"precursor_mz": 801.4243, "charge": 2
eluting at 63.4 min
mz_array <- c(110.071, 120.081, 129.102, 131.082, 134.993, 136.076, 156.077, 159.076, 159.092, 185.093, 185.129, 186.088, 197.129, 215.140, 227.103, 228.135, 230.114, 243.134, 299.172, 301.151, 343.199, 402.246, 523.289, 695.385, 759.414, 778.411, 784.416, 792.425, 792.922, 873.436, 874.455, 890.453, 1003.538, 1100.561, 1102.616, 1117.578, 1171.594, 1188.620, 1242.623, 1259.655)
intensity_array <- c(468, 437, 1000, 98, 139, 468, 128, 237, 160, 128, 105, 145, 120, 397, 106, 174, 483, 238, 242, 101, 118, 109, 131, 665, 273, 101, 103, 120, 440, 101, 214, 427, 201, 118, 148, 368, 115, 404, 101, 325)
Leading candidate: SAALAANLMNSGVRLN
Est. probability: 0.99
Formula: C66H116N22O22S
Theoretical neutral mass: 1600.8355 Da
Share of listed intensity explained: 42%
Bond coverage: 9 of 15
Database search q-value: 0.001
Taxon: Homo sapiens
Order not shown by the fragments: S1-A2, N10-V13, R14-N16
Interpreted peaks: 402.246 is y3 | 759.414 is y7 | 890.453 is y8 | 1003.538 is y9 | 1117.578 is y10 | 1188.620 is y11 | 1259.655 is y12 | 159.076 is b2 | 230.114 is b3 | 343.199 is b4 | 228.135 is y2-H2O | 1100.561 is y10-NH3 | 1171.594 is y11-NH3 | 1242.623 is y12-NH3 | 131.082 is a2 | 792.425 is precursor-H2O^2 | 185.129 is internal AL | 186.088 is internal AN | 299.172 is internal ANL

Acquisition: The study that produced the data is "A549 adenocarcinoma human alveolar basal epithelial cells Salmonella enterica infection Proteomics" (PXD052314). Species in the dataset: Escherichia coli and Homo sapiens. Prep note: protease digestion skipped. Mass spectrometer Orbitrap Exploris 480, fragmentation HCD.